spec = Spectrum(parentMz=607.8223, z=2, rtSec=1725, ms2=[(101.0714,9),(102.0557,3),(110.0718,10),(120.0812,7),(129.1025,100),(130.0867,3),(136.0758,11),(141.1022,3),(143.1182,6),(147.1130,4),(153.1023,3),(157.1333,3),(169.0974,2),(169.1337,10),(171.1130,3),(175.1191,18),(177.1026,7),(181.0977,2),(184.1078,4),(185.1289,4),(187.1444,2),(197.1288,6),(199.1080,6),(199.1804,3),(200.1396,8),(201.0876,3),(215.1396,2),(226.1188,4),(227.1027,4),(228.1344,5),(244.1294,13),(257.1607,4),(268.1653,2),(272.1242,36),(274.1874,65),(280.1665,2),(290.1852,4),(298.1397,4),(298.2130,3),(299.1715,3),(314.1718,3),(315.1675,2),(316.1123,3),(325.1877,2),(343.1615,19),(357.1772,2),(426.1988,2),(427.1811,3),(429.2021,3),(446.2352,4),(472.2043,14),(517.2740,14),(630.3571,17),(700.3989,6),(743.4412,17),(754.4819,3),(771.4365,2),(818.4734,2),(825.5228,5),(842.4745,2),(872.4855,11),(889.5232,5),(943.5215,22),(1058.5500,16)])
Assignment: [Carbamidomethyl]-VDAELLAGDVR (highly likely)
PTMs: carbamidomethylation on the N-terminus; Theoretical neutral mass: 1213.6303 Da; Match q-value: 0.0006; Precursor neutral mass: 1213.630 Da; Order not fixed by the main ion series: G8-D9
Marked peaks: a1+ (129.1025) | y2+ (274.1874) | b2+ (272.1242) | y9+ (943.5215) | b3+ (343.1615) | y1+ (175.1191) | y6+ (630.3571) | y7+ (743.4412) | y10+ (1058.5500) | y5+ (517.2740) | b4+ (472.2043) | a2+ (244.1294) | y8+ (872.4855) | y4+ (446.2352) | LA internal (185.1289) | y2-NH3+ (257.1607) | AE internal (201.0876) | AEL internal (314.1718) | imm(E) (102.0557) | LA-CO internal (157.1333) | DAE internal (316.1123) | LLA internal (298.2130) | a3+ (315.1675) | LAGD internal (357.1772)

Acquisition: Sample organism: Methylomonas sp. Proteolytic enzyme: trypsin. The fragmentation method was HCD, and the measurements were made on Q Exactive Plus.